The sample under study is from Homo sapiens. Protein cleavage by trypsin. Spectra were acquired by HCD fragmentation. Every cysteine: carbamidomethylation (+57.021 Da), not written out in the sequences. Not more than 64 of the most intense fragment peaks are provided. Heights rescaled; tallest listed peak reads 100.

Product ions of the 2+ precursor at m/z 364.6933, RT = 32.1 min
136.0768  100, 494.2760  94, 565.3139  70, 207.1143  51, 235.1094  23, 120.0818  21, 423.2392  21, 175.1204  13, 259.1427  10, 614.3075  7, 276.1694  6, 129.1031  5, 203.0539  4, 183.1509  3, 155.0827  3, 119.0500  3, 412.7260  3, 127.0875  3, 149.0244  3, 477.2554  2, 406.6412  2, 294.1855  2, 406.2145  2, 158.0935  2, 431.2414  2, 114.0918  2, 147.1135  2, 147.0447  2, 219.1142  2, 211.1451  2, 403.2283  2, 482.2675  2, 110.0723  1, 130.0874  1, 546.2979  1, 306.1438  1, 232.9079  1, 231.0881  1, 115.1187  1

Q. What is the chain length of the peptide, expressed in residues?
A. Length: 6 residues.

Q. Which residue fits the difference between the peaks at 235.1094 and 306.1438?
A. The gap comes to 71.0344. The residue that fits is alanine (A), residue mass 71.0371.

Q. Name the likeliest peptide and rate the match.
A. YAAFTR (prob. 98%)

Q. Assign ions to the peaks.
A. 120.0818 (Imm-F), 136.0768 (Imm-Y), 158.0935 (y(1)-NH3), 175.1204 (y(1)), 207.1143 (a(2)), 219.1142 (int. AF), 235.1094 (b(2)), 259.1427 (y(2)-NH3), 276.1694 (y(2)), 306.1438 (b(3)), 406.2145 (y(3)-NH3), 423.2392 (y(3)), 494.2760 (y(4)), 565.3139 (y(5))

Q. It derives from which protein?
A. DENN domain-containing protein 10 (DENND10, Q8TCE6), residues 102 to 107; number of other genes with the same peptide: 1.

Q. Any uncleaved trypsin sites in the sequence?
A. Missed sites: 0.

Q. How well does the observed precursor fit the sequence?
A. We calculate m/z 364.6899, so the error is +9.2 ppm.